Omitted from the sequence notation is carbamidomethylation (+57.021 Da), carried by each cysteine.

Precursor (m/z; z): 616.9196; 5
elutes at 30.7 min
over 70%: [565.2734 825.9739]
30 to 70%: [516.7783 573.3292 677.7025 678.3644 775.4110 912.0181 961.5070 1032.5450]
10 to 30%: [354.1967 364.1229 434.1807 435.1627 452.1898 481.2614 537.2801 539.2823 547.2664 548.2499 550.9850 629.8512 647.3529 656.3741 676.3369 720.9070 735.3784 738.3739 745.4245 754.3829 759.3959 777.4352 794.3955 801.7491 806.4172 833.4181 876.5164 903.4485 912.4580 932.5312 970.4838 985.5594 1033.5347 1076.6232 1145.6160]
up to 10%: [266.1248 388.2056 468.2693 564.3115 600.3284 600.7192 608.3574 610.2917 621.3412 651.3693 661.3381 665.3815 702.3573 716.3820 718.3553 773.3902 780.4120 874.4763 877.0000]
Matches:
- QHDALLGAEDPKLSEM[+15.9949]ALLASVVHTYQK - secure, 99%
Mods: oxidation on M16 | Chemical formula: C135H218N36O44S | Monoisotopic mass: 3079.5648 Da | Bonds covered: 16 of 27 | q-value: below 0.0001 | Precursor neutral mass: 3079.562 Da | Order not fixed by the main ion series: Q1-H2, D3-A4, E9-D10, P11-S14, E15-M16, A17-L18, T25-K28
Peak identities: 539.2823 y4; 676.3369 y5; 775.4110 y6; 388.2056 y6 2+; 874.4763 y7; 961.5070 y8; 481.2614 y8 2+; 1032.5450 y9; 516.7783 y9 2+; 1145.6160 y10; 665.3815 y12 2+; 677.7025 y18 3+; 801.7491 y22 3+; 266.1248 b2; 452.1898 b4; 565.2734 b5; 678.3644 b6; 735.3784 b7; 806.4172 b8; 738.3739 b14 2+; 564.3115 y10-H2O 2+; 621.3412 y11-NH3 2+; 656.3741 y12-H2O 2+; 364.1229 b3-NH3; 434.1807 b4-H2O; 435.1627 b4-NH3; 547.2664 b5-H2O; 548.2499 b5-NH3; 661.3381 b6-NH3; 718.3553 b7-NH3; 794.3955 b15-NH3 2+; 537.2801 a5

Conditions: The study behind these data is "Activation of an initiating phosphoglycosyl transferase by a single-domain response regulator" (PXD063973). The sample material stems from Myxococcus xanthus DK 1622. Experimental condition: strain: DK1622 background; material: cells. Protease: trypsin. Instrument: Orbitrap Exploris 480, HCD.